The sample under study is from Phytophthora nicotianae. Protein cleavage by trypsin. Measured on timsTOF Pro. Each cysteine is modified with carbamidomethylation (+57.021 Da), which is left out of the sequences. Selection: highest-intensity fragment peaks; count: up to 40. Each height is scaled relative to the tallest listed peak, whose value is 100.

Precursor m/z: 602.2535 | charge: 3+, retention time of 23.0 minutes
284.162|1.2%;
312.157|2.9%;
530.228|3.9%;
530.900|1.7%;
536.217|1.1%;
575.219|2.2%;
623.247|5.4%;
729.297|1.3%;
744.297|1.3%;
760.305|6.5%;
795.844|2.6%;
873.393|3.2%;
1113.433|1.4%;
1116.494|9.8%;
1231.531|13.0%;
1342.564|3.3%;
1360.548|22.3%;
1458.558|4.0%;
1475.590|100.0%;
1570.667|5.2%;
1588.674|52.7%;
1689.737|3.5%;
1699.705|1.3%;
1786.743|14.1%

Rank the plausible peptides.
DTIDEDGWLHSGDCGK
Estimated probability: 0.99
Alternative assignments: n/a

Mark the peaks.
312.157 [b3-H2O+]; 530.228 [y14+++]; 536.217 [y5+]; 623.247 [y6+]; 729.297 [y13-H2O++]; 760.305 [y7+]; 873.393 [y8+]; 1116.494 [y10+]; 1231.531 [y11+]; 1342.564 [y12-H2O+]; 1360.548 [y12+]; 1458.558 [y13-NH3+]; 1475.590 [y13+]; 1570.667 [y14-H2O+]; 1588.674 [y14+]; 1689.737 [y15+]